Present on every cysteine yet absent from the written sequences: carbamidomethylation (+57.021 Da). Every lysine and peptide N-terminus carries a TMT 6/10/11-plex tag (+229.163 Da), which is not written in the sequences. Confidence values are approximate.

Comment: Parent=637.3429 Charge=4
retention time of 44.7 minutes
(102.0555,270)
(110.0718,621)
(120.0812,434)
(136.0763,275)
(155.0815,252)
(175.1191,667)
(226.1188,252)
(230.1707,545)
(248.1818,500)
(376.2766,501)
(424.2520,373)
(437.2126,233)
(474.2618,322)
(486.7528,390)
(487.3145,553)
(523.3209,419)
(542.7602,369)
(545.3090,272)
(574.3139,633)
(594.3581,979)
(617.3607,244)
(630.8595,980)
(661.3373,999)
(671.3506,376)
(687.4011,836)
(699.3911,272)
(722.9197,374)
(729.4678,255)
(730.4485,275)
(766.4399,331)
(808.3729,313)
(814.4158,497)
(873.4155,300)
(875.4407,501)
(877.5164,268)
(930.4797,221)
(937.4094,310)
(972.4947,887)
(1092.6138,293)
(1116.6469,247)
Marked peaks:
175.1191 → y1+
474.2618 → y4+
574.3139 → y10++
630.8595 → y11++
687.4011 → y12++
722.9197 → y13++
766.4399 → y14++
487.3145 → b3+
699.3911 → b5+
814.4158 → b6+
930.4797 → y8-NH3+
136.0763 → Y immonium
230.1707 → tag ion
Peptide matches:
1. LGSPDDSNSALLSLPGYRPTTR	probable, 90%
Precursor mass error: +3.4 ppm
Explained intensity: 37%
Bonds covered: 10 of 21
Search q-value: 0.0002
Source protein: Nuclear mitotic apparatus protein 1 (Numa1, F1LW91)
Location: 1854-1875
Organism: Rattus norvegicus
Neutral mass: 2545.342 Da

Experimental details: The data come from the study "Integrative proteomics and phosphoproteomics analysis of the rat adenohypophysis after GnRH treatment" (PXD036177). The sample derives from Rattus norvegicus. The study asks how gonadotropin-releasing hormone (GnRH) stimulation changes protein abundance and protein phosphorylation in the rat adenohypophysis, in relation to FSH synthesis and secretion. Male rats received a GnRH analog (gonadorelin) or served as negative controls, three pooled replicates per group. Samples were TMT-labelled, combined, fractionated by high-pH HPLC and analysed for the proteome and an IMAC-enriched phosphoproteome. Digestion: trypsin. Tandem mass spectra were obtained on Q Exactive HF by means of HCD fragmentation.